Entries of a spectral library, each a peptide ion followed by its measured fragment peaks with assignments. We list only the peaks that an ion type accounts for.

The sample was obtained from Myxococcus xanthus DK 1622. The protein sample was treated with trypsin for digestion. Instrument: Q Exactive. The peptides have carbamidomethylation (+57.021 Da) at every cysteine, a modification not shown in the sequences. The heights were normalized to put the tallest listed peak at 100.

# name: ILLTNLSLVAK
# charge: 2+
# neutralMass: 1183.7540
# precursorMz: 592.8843
mass         Height       ion
--------------------------------------
86.097       100          imm(L/I)
199.180      52           a2+
227.175      35           b2+
958.594      18           y9+
845.508      16           y8+
744.461      8            y7+
129.102      7            y1-H2O+
147.112      7            y1+
215.139      6            internal LT
218.150      6            y2+
517.335      6            y5+
84.081       5            imm(K-NH3)
317.219      5            y3+
187.144      4            internal LT-CO
430.300      4            y4+
329.181      3            internal LTN
197.128      3            internal LT-H2O
130.086      3            y1-NH3+
630.422      3            y6+
201.123      2            y2-NH3+
1071.679     2            y10+
216.098      2            internal TN
470.795      2            y9-H2O++
940.585      2            y9-H2O+
228.134      2            internal NL
527.332      2            y10-H2O++
340.260      2            b3+
200.140      1            y2-H2O+
END
Conf.: very strong